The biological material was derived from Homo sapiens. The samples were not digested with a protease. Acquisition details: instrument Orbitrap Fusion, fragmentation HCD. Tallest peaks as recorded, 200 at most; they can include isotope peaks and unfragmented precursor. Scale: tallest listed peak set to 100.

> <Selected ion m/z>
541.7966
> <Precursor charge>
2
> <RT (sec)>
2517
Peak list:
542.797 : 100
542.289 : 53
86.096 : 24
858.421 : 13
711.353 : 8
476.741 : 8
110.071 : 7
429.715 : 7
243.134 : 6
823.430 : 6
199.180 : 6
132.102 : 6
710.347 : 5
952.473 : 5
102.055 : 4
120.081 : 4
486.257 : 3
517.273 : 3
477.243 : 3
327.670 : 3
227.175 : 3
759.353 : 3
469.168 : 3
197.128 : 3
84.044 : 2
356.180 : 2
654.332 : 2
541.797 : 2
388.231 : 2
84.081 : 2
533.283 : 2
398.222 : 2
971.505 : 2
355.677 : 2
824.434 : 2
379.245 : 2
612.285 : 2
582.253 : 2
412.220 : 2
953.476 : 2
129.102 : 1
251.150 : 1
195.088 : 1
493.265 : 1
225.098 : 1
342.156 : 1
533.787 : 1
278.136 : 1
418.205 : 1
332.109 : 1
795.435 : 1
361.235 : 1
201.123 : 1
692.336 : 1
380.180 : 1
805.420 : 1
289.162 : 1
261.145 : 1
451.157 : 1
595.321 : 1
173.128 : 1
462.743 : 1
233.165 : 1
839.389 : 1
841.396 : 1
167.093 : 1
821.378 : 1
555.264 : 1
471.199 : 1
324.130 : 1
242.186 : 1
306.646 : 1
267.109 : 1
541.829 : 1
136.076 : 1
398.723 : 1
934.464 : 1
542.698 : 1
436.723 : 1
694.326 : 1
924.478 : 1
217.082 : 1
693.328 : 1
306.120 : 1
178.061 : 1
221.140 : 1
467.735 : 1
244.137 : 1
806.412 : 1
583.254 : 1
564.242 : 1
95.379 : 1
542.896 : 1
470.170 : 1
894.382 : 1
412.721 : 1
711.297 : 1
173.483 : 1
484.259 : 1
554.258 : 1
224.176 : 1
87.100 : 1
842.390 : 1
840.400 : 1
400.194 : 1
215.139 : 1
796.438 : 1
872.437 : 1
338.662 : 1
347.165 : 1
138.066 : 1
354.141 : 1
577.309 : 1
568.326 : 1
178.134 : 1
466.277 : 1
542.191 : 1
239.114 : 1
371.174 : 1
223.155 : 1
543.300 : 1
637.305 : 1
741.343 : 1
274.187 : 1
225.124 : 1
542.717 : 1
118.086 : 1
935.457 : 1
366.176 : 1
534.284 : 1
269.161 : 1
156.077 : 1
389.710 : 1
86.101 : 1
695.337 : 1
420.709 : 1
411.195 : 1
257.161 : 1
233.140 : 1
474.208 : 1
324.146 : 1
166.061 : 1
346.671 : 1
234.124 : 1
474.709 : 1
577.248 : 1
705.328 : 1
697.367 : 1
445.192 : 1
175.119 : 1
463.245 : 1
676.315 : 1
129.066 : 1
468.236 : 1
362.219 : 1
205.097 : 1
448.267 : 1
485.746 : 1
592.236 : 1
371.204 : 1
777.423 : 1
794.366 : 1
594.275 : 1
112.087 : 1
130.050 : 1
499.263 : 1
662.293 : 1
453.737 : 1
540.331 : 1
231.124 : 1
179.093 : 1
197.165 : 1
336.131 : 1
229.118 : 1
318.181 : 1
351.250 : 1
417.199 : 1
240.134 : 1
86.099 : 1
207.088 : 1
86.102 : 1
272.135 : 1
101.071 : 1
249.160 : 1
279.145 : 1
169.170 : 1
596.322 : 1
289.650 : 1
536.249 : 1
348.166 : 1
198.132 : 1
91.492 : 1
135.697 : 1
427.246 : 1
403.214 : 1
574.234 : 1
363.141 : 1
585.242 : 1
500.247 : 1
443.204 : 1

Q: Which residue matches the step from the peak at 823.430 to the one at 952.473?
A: A gap of 129.043 fits glutamate (E), residue mass 129.043.

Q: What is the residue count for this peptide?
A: It has 9 residues.

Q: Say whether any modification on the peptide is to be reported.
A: Yes, the peptide has amidation on the C-terminus.

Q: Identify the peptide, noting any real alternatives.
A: KLHSEDIEL-[-0.9840] (prob. 99%)

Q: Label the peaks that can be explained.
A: 86.096 [immonium L/I] | 476.741 [b8(2+)] | 110.071 [immonium H] | 823.430 [b7] | 710.347 [b6] | 952.473 [b8] | 102.055 [immonium E] | 477.243 [b8(2+) isotope] | 469.168 [internal HSED] | 84.044 [immonium E-18] | 541.797 [prec(2+)] | 84.081 [immonium K-17] | 533.283 [prec-17(2+)] | 355.677 [b6(2+)] | 824.434 [b7 isotope] | 379.245 [b3] | 412.220 [b7(2+)] | 953.476 [b8 isotope] | 533.787 [prec-17(2+) isotope] | 332.109 [internal SED] | 795.435 [a7] | 361.235 [b3-18] | 692.336 [b6-18] | 805.420 [b7-18] | 289.162 [b5-18(2+)] | 595.321 [b5] | 242.186 [b2] | 934.464 [b8-18] | 924.478 [a8] | 467.735 [b8-18(2+)] | 470.170 [internal HSED isotope] | 412.721 [b7(2+) isotope] | 224.176 [b2-18] | 796.438 [a7 isotope] | 347.165 [b6-17(2+)] | 354.141 [internal HSE] | 577.309 [b5-18] | 466.277 [b4] | 346.671 [b6-18(2+)] | 445.192 [internal SEDI] | 468.236 [b8-18(2+) isotope] | 362.219 [b3-17] | 448.267 [b4-18] | 336.131 [internal HSE-18] | 351.250 [a3] | 596.322 [b5 isotope] | 289.650 [b5-17(2+)] | 403.214 [b7-18(2+)]

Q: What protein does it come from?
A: Ubiquitin carboxyl-terminal hydrolase 24 (USP24, Q9UPU5), residues 300 to 308.

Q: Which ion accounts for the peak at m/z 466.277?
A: m/z 466.277: b4, the first 4 residues (KLHS), charge 1+.

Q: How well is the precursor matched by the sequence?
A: theoretical_mz=541.7957; error=+1.7 ppm.